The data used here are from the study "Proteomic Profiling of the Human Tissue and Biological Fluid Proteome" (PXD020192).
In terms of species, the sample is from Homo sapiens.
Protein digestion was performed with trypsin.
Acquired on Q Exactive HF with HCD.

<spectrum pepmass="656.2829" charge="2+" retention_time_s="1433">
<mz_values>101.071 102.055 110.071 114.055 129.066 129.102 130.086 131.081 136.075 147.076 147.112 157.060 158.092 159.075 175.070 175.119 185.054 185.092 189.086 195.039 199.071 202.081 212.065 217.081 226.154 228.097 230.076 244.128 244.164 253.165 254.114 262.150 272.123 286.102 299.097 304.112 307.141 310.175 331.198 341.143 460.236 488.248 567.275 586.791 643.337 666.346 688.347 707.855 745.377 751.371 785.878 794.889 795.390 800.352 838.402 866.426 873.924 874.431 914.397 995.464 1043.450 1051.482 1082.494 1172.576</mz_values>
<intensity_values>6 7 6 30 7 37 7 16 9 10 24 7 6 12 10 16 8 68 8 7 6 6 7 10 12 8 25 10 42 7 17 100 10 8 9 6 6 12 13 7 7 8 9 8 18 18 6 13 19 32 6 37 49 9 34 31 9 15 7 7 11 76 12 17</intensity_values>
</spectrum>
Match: DNSEAEVQEYK
Conf.: strong, 90%
Alternative assignments: none close
Precursor mass error: -8.7 ppm
Matched intensity: 25%
Backbone bonds with an ion: 8 of 10
Protein: Tenascin-R (TNR, Q92752)
Location: 615-625
Species: Homo sapiens
Peptide ends: one end was not made by the enzyme
Order not fixed by the main ion series: D1-N2, Q8-E9
Ions assigned:
| m/z | ion |
|---|---|
| 795.390 | y6 |
| 129.102 | y1-H2O |
| 866.426 | y7 |
| 230.076 | b2 |
| 147.112 | y1 |
| 666.346 | y5 |
| 1082.494 | y9 |
| 310.175 | y2 |
| 567.275 | y4 |
| 299.097 | b3-H2O |
| 136.075 | imm Y |
| 212.065 | b2-H2O |
| 130.086 | y1-NH3 |
| 102.055 | imm E |
| 995.464 | y8 |
| 202.081 | a2 |
| 101.071 | imm Q |